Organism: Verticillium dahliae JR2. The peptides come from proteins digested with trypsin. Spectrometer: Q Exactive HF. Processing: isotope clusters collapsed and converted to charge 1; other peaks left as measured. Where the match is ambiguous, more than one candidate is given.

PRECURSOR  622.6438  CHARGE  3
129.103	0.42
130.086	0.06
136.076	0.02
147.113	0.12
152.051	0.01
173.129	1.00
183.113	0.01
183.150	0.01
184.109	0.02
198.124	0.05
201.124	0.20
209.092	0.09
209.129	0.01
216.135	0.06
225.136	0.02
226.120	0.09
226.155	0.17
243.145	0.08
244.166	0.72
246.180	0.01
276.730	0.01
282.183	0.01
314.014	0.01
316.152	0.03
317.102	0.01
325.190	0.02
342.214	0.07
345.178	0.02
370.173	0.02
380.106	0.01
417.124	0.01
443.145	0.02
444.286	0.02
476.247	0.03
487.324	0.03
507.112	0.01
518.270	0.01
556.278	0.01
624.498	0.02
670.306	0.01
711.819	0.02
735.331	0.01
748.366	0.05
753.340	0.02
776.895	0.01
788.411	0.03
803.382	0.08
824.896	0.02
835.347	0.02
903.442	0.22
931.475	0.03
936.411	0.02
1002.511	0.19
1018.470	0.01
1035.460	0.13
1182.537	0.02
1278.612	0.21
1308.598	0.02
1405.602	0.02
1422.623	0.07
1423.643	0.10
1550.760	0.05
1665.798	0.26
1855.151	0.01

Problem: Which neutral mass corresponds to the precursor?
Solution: The neutral mass is 1864.910 Da, from (m/z − 1.00728) × 3.

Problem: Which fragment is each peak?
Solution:
ion	m/z
y1-H2O	129.10
y1-NH3	130.09
imm(Y)	136.08
y1	147.11
a2	173.13
b2-H2O	183.11
internal SK-H2O	198.12
b2	201.12
internal SK	216.14
y2-H2O	226.16
y2	244.17
b3	316.15
y4	444.29
b13++	711.82
b14-H2O++	753.34
y7	803.38
y15-NH3++	824.90
y8	931.48
y11	1278.61
b13-NH3	1405.60
b13	1422.62
y14	1550.76
y15	1665.80

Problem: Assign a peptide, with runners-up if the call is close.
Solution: SLDGSKPSYKEDDTVPK
Match confidence: 0.99
Other candidates: nothing close